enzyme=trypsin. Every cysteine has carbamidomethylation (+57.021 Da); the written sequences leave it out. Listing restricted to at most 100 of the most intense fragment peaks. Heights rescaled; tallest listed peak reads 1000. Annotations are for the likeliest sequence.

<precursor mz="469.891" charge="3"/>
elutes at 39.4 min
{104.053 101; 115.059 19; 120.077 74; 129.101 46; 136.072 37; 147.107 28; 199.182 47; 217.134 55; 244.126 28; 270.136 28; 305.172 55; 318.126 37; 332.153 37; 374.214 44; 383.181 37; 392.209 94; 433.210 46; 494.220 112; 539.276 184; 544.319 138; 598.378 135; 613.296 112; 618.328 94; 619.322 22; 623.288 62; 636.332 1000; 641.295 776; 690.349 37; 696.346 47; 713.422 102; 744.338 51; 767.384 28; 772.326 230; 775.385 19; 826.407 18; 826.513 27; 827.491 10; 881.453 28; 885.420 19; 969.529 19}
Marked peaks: {"y4": 392.209, "y5 +F": 539.276, "y6 +P": 636.332, "b4": 494.220, "b5 +F": 641.295, "b6 +M": 772.326, "y1-H2O": 129.101, "y6-H2O": 618.328, "b5-H2O": 623.288, "a5": 613.296, "imm M": 104.053, "imm Y": 136.072}
Top hit: KSDYFMPFSTGK
Certainty: 0.90
Modifications: none | Formula: C65H94N14O19S | Backbone bonds with an ion: 5 of 11 | Neutral mass: 1406.651 Da